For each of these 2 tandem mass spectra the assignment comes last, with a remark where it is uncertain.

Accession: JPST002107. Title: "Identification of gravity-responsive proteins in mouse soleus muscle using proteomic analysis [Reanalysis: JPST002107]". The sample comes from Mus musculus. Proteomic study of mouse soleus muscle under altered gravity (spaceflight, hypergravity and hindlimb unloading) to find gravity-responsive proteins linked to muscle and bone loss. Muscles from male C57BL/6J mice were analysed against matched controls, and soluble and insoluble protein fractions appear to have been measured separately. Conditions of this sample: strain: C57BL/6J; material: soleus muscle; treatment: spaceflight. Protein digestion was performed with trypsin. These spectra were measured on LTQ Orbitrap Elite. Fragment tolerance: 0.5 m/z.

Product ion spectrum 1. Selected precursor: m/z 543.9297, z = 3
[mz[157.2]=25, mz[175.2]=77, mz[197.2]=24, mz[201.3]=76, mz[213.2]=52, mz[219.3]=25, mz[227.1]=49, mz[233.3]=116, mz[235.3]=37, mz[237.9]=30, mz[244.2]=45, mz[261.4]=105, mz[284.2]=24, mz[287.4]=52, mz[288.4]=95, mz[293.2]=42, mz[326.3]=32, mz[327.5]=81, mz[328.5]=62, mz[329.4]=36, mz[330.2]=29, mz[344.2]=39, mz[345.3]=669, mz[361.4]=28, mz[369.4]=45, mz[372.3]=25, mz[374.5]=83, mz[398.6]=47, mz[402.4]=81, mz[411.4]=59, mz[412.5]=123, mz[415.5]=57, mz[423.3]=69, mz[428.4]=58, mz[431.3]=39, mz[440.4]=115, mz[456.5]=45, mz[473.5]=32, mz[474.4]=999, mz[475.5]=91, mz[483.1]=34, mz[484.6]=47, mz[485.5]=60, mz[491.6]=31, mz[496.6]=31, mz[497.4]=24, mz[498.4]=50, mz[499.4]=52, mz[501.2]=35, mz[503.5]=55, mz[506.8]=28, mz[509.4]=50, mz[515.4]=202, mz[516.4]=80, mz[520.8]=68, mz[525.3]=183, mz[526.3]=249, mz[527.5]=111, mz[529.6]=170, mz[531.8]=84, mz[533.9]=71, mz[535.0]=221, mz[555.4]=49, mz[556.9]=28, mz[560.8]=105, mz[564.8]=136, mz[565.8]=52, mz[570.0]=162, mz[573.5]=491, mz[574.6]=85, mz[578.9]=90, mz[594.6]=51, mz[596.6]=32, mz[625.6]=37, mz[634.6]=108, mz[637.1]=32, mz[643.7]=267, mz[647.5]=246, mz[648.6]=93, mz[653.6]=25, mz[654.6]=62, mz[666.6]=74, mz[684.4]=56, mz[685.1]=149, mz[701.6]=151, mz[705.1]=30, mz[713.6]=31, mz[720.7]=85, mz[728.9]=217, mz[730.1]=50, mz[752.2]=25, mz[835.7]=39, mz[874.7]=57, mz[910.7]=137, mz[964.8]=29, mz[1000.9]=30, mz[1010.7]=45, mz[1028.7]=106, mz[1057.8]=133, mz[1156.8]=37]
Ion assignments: y(1)+ +R (175.2); y(2)+ +L (288.4); y(4)+ +EG (474.4); y(5)+ +V (573.5); b(2)+ +KD (244.2); b(4)+ +TG (402.4); b(5)+ +T (503.5); b(9)++ (529.6); b(10)++ +V (578.9); y(1)-H2O+ (157.2); y(12)-H2O++ (685.1); b(10)-H2O++ (570.0); y(3)+ or b(3)+ (345.3); y(11)-H2O++ or b(11)-H2O++ (634.6); y(11)++ or b(11)++ (643.7); y(4)+ iso1 (475.5); y(5)+ iso1 (574.6)
Candidate sequences:
  KDTGTYEDFVEGLR (99%)
Molecular formula: C71H108N18O26
Calculated monoisotopic mass: 1628.7682 Da

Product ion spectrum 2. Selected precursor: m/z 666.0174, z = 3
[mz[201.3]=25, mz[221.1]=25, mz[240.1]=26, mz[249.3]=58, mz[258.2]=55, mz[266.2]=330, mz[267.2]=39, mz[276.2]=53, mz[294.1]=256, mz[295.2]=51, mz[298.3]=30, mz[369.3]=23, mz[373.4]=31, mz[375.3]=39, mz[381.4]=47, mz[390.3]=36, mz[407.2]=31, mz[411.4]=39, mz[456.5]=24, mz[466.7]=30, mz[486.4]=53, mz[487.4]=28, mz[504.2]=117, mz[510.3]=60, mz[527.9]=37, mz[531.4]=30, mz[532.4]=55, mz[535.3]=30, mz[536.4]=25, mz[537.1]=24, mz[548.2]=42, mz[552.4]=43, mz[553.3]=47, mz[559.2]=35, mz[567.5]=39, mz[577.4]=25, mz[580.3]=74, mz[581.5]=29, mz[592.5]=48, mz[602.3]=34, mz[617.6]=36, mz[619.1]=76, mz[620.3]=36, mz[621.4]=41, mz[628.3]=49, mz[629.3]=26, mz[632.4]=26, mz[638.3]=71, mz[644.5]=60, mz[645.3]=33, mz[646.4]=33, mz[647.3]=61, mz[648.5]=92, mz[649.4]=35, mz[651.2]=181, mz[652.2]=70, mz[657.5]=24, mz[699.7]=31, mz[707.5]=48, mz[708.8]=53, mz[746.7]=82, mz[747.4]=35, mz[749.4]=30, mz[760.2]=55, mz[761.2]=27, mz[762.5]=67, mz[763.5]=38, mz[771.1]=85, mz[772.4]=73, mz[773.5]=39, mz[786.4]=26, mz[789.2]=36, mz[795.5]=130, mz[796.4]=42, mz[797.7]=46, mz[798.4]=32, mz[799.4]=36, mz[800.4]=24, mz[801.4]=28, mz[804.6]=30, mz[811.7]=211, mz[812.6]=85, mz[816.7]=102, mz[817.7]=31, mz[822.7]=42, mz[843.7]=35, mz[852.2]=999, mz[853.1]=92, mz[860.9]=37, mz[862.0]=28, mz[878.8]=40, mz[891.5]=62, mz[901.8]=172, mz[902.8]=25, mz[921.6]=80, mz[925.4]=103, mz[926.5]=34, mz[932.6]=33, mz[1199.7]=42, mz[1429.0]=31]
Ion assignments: y(4)+ (504.2); y(14)++ (795.5); y(15)++ +L (852.2); y(16)++ +V (901.8); b(2)+ +(cam)-HV (294.1); b(3)+ +L (407.2); b(7)+ (749.4); b(13)++ (746.7); b(14)++ +E (811.7); b(16)++ +VE (925.4); a(2)+ (266.2)
Candidate sequences:
  (cam)-HVLATLGERLTEDEVEK (50%)
  H(cam)VLATLGERLTEDEVEK (40%)